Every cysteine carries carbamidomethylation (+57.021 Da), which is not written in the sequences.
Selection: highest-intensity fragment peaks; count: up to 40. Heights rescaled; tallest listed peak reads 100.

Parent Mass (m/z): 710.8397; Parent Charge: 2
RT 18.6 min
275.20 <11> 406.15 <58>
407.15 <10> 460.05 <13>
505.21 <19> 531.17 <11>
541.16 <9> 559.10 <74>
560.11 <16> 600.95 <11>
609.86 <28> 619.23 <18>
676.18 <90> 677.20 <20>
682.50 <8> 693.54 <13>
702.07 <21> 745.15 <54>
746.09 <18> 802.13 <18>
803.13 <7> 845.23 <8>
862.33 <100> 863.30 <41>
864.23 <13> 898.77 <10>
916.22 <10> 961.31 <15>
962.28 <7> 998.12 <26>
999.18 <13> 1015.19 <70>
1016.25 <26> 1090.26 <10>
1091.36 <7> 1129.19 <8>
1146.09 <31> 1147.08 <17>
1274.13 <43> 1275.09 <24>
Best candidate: AMQEVWGNVMQK
Match probability: 99%
Elemental formula: C61H97N17O18S2
Calculated monoisotopic mass: 1419.6639 Da
Mass error: +0.7 ppm
Bonds covered: 10 of 11
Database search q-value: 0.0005
Observed mass: 1419.665 Da
Order not fixed by the main ion series: A1-M2
Explained peaks: 275.20 y2, 406.15 y3, 407.15 y3 13C, 460.05 b4, 505.21 y4, 531.17 a5, 541.16 b5-18, 559.10 b5, 560.11 b5 13C, 609.86 y10(2+), 619.23 y5, 676.18 y6, 677.20 y6 13C, 745.15 b6, 746.09 b6 13C, 802.13 b7, 803.13 b7 13C, 845.23 y7-17, 862.33 y7, 863.30 y7 13C, 916.22 b8, 961.31 y8, 962.28 y8 13C, 1015.19 b9, 1016.25 b9 13C, 1090.26 y9, 1091.36 y9 13C, 1129.19 b10-17, 1146.09 b10, 1147.08 b10 13C, 1274.13 b11, 1275.09 b11 13C

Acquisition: Microbial isolates from water of two industrial radionuclide storage pools were cultured and identified by tandem mass spectrometry proteotyping (phylopeptidomics). Each isolate proteome was analysed to determine its taxonomy, with no experimental comparison between conditions. The sample was digested using trypsin. Recorded on LTQ Orbitrap. Low-resolution MS/MS; allow 0.5 m/z on fragment masses.